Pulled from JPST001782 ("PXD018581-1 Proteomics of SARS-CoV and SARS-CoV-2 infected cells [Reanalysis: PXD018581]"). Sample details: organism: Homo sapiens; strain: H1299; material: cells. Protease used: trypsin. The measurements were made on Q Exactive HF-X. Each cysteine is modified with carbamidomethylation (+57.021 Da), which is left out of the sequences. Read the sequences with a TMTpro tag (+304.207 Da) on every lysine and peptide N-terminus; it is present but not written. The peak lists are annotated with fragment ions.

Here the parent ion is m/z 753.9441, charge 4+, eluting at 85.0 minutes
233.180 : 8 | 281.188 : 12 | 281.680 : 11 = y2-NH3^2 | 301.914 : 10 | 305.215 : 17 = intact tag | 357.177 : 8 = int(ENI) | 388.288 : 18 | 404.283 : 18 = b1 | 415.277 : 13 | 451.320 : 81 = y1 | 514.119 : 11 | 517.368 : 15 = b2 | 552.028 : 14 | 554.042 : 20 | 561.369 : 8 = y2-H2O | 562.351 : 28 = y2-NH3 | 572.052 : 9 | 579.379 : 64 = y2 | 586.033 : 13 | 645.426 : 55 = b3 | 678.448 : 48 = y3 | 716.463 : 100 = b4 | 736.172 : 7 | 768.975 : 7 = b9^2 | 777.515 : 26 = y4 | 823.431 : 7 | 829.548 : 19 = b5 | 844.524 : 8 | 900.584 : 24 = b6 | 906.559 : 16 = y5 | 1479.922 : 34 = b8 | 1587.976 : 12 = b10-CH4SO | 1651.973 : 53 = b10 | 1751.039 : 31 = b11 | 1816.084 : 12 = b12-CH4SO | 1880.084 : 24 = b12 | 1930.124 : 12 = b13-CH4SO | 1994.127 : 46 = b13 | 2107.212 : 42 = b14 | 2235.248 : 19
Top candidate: VIQALAM[Oxidation]KGDVENIEVVQK, probability 99%
Modified residues: oxidation on M7
Molecular formula: C115[13C]21H233N27[15N]6O39S
Monoisotopic mass: 3011.7511 Da
Matched intensity: 83%
Precursor neutral mass: 3011.747 Da
Order not shown by the fragments: M7-K8